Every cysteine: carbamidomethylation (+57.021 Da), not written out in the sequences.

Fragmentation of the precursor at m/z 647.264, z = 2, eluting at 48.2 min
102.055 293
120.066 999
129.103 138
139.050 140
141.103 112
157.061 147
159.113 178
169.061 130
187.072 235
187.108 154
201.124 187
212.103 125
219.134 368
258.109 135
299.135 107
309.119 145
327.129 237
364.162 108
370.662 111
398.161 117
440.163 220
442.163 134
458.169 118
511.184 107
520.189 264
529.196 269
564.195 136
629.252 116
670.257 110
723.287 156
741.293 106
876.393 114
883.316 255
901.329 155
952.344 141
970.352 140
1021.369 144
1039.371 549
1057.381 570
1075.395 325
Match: EGASMGHACSSVT
Certainty: 0.99
PTMs: only the fixed ones
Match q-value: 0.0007
Neutral mass: 1292.513 Da
Termini: one end was not made by the enzyme
Order not fixed by the main ion series: E1-G2, S4-H7
Interpreted peaks:
102.055 293 a(1)+
120.066 999 y(1)+
129.103 138 n/a
139.050 140 n/a
141.103 112 n/a
157.061 147 n/a
159.113 178 internal-SV-CO
169.061 130 b(2)-H2O+
187.072 235 b(2)+
187.108 154 internal-SV
201.124 187 y(2)-H2O+
212.103 125 n/a
219.134 368 y(2)+
258.109 135 b(3)+
299.135 107 n/a
309.119 145 n/a
327.129 237 b(4)-H2O+
364.162 108 n/a
370.662 111 n/a
398.161 117 n/a
440.163 220 n/a
442.163 134 b(9)-H2O++
458.169 118 b(5)-H2O+
511.184 107 n/a
520.189 264 n/a
529.196 269 b(11)-H2O++
564.195 136 n/a
629.252 116 n/a
670.257 110 b(7)+
723.287 156 b(8)-H2O+
741.293 106 b(8)+
876.393 114 n/a
883.316 255 b(9)-H2O+
901.329 155 b(9)+
952.344 141 n/a
970.352 140 b(10)-H2O+
1021.369 144 n/a
1039.371 549 n/a
1057.381 570 b(11)-H2O+
1075.395 325 b(11)+

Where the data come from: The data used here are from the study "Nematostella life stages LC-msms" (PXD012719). Taxonomy: Nematostella vectensis. Peptides were generated by digestion with trypsin. Acquired on Q Exactive with HCD.